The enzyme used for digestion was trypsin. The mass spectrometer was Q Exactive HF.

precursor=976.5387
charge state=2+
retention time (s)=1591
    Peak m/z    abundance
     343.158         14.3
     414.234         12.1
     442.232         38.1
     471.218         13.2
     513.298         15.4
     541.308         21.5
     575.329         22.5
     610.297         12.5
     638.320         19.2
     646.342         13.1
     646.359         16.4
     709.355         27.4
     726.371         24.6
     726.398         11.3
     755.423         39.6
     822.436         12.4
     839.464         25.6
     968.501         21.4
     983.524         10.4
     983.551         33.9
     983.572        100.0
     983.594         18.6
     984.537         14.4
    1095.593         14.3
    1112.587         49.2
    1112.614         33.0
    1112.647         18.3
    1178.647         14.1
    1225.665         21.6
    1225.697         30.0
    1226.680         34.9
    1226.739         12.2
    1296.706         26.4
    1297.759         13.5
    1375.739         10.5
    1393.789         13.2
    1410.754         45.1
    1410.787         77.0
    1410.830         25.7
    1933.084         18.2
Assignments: y4 575.329; y5 +A 646.359; y10 1226.739; y11 +A 1297.759; b5 442.232; b6 +V 541.308; b8 +NA 726.371; b9 +L 839.464; b10 +E 968.501; b12 +PI 1178.647; y12-H2O 1393.789; b7-NH3 638.320; b8-NH3 709.355; b9-NH3 822.436; a5 414.234
Interpretation: GVVDAVNALEPIKAWIEK
Assignment confidence: 99%
Modifications: none
Chemical formula: C90H146N22O26
Error: -7.7 ppm
Intensity explained: 30%
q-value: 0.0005
Precursor neutral mass: 1951.063 Da
Order not fixed by the main ion series: G1-A5, P11-I12, W15-K18